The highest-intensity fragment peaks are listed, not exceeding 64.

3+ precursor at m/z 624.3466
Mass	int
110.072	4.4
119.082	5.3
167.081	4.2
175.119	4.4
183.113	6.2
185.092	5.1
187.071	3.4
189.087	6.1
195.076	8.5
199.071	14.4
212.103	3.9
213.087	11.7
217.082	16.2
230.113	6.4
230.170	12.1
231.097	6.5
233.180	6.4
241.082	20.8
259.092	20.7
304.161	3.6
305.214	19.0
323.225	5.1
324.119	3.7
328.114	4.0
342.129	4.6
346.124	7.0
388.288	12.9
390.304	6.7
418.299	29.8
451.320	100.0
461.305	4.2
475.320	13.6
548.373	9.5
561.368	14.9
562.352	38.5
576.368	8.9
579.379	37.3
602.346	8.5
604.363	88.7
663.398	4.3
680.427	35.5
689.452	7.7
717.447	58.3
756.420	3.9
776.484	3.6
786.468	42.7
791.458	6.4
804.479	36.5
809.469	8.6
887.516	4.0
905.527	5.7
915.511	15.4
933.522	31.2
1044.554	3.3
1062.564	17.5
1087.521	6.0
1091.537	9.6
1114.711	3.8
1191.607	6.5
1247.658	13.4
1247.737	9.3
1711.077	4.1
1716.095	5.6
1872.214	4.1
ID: (tmtpro)-IGELSEEETQK(tmtpro)
Conf.: 0.99
PTMs: a TMTpro tag on the N-terminus and a TMTpro tag on K11
Molecular formula: C68[13C]14H137N15[15N]4O29
Bonds covered: 10 of 10
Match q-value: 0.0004
Source protein: Nexilin (NEXN, A0A9F2NHB9)
Residues: 457-467
Neutral mass: 1870.018 Da
Explained peaks: 187.071 internal-GE, 189.087 internal-SE-CO, 199.071 internal-SE-H2O, 212.103 internal-TQ-H2O, 213.087 internal-ET-H2O, 217.082 internal-SE, 230.113 internal-TQ, 231.097 internal-ET, 241.082 internal-EE-H2O, 259.092 internal-EE, 305.214 intact tag, 328.114 internal-SEE-H2O, 346.124 internal-SEE, 390.304 a1, 418.299 b1, 451.320 y1, 475.320 b2, 561.368 y2-H2O, 562.352 y2-NH3, 576.368 a3, 579.379 y2, 604.363 b3, 663.398 y3-NH3, 680.427 y3, 689.452 a4, 717.447 b4, 776.484 a5, 786.468 b5-H2O, 791.458 y4-H2O, 804.479 b5, 809.469 y4, 905.527 a6, 915.511 b6-H2O, 933.522 b6, 1044.554 b7-H2O, 1062.564 b7, 1191.607 b8

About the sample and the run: Sampled organism(s): Python bivittatus. Recorded for this sample: material: heart ventricle tissue; mixed: pooled feeding timepoints (TMT multiplex). Proteolytic enzyme: trypsin. Data acquired on Q Exactive HF-X. Fragments with a clear isotope pattern were recalculated as singly charged ions.